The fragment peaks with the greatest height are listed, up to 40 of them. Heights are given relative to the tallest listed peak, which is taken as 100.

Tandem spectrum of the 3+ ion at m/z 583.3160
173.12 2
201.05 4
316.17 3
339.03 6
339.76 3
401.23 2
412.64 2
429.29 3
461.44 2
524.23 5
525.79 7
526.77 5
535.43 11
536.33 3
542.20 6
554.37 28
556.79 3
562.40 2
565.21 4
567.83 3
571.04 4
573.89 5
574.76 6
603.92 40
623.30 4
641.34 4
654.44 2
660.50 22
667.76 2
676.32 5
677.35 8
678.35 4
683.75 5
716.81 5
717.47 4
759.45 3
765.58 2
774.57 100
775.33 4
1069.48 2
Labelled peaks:
  525.79 y10^2
  554.37 y11^2 +G
  603.92 y12^2 +V
  660.50 y13^2 +I
  716.81 y14^2 +L
  774.57 y15^2 +D
  201.05 b2 +TV
  316.17 b3 +D
  429.29 b4 +L
  542.20 b5 +I
  641.34 b6 +V
  676.32 y6-NH3
  524.23 b5-H2O
  623.30 b6-H2O
  173.12 a2
Rank 1: TVDLIVGNDGAFSGVRK (confidence 90%)
Mods: none | Calculated monoisotopic mass: 1746.9264 Da | Error: -0.2 ppm | Bond coverage: 6 of 16 | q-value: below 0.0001

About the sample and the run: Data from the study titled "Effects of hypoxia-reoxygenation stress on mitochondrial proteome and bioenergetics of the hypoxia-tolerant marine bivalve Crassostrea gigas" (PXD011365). This one is from Magallana gigas. Conditions of this sample: material: gill mitochondria; extract: phosphoprotein-enriched mitochondrial proteins. Digestion enzyme: trypsin. Low-resolution MS/MS; allow 0.5 m/z on fragment masses.